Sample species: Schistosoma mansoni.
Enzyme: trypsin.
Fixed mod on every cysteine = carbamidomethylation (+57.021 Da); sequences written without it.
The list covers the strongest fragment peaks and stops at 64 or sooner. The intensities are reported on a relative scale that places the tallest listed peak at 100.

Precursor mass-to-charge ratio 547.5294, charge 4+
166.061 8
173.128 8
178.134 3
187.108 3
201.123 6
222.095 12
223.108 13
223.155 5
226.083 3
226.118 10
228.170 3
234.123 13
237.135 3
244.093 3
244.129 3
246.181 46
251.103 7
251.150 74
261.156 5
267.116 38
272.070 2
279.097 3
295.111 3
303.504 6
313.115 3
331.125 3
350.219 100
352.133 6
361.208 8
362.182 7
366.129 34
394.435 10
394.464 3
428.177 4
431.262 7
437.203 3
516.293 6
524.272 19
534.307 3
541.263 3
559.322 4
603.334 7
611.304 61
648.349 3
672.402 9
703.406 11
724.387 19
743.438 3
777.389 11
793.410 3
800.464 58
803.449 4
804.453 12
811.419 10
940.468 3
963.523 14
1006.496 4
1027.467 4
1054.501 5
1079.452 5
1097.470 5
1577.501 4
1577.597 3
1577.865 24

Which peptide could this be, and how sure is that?
LHVPSNELDKNESLSYDVK (prob. 0.99)

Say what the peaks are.
internal SL-CO (173.128), internal SL (201.123), internal SY-CO (223.108), a2 (223.155), internal NE-H2O (226.083), y2-H2O (228.170), internal HV (237.135), internal NE (244.093), internal DK (244.129), y2 (246.181), internal SY (251.103), b2 (251.150), internal YD (279.097), internal SNE-H2O (313.115), internal SNE (331.125), b3 (350.219), y3 (361.208), internal SYD (366.129), internal PSNE (428.177), b5-H2O (516.293), y4 (524.272), b5 (534.307), internal PSNEL (541.263), y5 (611.304), b6 (648.349), y6 (724.387), b7 (777.389), y7-H2O (793.410), y7 (811.419), y8 (940.468), y9 (1054.501)
Probable second peptide in the scan: MYGALQGLNK/2 at m/z 547.79, with y2 (261.156), b2 (295.111), b3 (352.133), y4 (431.262), y5 (559.322), y6 (672.402), y7 (743.438), y8 (800.464), y9 (963.523)